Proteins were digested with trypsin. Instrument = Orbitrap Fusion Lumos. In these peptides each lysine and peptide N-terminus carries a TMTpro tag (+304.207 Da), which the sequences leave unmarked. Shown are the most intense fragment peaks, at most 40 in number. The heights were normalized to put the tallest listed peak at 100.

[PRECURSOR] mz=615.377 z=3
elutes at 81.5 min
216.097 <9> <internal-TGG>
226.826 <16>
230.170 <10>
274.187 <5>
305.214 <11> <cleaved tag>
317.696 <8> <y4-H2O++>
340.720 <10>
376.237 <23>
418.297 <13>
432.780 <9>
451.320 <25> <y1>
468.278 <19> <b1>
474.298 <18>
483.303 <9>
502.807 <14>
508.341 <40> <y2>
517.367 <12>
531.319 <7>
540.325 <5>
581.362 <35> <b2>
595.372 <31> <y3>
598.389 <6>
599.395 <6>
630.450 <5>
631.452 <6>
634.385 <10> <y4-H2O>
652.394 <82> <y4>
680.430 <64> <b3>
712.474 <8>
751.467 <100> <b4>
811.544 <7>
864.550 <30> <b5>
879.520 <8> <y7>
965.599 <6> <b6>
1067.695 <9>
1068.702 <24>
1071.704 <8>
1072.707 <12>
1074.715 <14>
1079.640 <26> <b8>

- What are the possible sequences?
  YIVALTGGIGSGK
Assignment confidence: 0.99
Also possible: n/a

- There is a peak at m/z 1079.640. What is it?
  The signal at m/z 1079.640 is annotated b8: the first 8 residues (YIVALTGG), charge 1+.